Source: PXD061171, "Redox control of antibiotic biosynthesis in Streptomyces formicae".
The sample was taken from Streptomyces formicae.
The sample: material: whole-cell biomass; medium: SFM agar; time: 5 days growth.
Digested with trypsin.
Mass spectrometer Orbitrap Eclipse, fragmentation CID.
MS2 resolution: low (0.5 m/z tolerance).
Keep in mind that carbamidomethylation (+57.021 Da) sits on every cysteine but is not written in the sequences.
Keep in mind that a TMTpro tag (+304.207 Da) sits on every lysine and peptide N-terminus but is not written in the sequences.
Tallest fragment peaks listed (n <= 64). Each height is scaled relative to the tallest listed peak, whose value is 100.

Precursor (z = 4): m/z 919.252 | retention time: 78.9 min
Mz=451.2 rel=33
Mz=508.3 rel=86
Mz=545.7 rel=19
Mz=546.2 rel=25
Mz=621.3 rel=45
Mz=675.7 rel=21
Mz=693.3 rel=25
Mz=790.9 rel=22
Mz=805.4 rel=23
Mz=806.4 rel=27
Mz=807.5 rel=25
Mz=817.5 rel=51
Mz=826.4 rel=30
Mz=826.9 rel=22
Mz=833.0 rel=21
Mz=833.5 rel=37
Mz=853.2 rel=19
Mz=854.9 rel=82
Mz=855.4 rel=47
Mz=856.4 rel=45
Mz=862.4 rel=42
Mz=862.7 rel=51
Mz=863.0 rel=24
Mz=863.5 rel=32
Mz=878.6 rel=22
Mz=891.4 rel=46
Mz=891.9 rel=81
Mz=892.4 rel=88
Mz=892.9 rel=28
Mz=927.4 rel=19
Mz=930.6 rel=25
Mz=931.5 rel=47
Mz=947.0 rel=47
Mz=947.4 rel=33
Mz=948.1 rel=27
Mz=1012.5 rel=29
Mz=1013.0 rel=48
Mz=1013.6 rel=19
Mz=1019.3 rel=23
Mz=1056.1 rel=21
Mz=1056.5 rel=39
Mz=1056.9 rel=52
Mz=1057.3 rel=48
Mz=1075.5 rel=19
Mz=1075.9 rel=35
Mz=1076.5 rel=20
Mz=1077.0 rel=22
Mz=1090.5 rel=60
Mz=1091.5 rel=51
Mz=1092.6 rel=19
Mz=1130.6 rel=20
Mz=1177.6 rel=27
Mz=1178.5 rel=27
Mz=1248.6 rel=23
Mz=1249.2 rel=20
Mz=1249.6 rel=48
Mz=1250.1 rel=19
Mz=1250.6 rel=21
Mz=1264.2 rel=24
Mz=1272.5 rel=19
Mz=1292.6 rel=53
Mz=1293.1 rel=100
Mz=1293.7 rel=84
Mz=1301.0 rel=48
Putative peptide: VENAVITVDYN(+0.98)GAGLAGDKSPDAGELGK, probable
Modifications: deamidation on N11
Matched intensity: 35%
Protein: Secreted protein (KY5_4572c, A0A291QCS6)
Location: 204-231
Protein's organism: Streptomyces formicae
Precursor neutral mass: 3672.979 Da
Ions assigned:
y1 451.2
y2 508.3
y3 621.3
y6 878.6
y8 1090.5
y9 1177.6
y10^2+ 805.4
y11^2+ 863.0
y15^2+ 1012.5
y17^2+ 1075.9
y20^2+ 1272.5
b5 817.5
b6 930.6
b8 1130.6
b14^2+ 854.9
b16^2+ 947.0
b19^2+ 1249.6
b20^2+ 1293.1
y8 iso1 1091.5